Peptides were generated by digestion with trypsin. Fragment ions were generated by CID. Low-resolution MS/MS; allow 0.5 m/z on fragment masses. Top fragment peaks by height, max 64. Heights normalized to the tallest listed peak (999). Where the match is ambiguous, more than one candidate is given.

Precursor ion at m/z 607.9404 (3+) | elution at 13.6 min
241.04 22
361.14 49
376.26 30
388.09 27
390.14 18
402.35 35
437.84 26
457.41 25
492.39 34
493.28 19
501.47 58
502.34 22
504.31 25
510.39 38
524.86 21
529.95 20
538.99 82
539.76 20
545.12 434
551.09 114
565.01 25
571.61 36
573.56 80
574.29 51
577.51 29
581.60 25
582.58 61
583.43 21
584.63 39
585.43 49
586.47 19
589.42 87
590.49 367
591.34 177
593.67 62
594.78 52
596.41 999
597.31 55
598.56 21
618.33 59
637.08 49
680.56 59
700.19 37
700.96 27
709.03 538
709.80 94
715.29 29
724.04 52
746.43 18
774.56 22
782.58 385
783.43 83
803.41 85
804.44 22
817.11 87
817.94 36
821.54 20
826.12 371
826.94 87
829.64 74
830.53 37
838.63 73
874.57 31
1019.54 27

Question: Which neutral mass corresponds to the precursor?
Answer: 1820.799 Da = 3 × (m/z − 1.00728).

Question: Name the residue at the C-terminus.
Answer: K, that is, lysine.

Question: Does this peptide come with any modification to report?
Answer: None.

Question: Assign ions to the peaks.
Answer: 709.03 y14²⁺, 545.12 y16-H2O³⁺, 782.58 y15²⁺, 826.12 y16²⁺, 551.09 y16³⁺, 817.11 y16-H2O²⁺, 589.42 y17³⁺, 803.41 y7, 538.99 b12²⁺, 680.56 y13²⁺, 618.33 y5, 724.04 b15²⁺, 510.39 b11²⁺, 376.26 y3, 1019.54 b11, 504.31 y4, 804.44 y7+i, 524.86 y10²⁺, 746.43 y6

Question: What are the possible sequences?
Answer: GNSFGSSHSSAGQNQTQK - 0.99

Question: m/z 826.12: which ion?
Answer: The ion y16²⁺ gives the peak at m/z 826.12; it corresponds to the last 16 residues (SFGSSHSSAGQNQTQK), charge 2+.

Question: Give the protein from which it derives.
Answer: Translation initiation factor IF-2 (infB, A0A1M6CDV7, Butyrivibrio fibrisolvens), residues 128 to 145.

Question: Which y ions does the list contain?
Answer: y3, y4, y5, y6, y7, y10, y13, y14, y15, y16 and y17.

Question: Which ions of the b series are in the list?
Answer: b11, b12 and b15.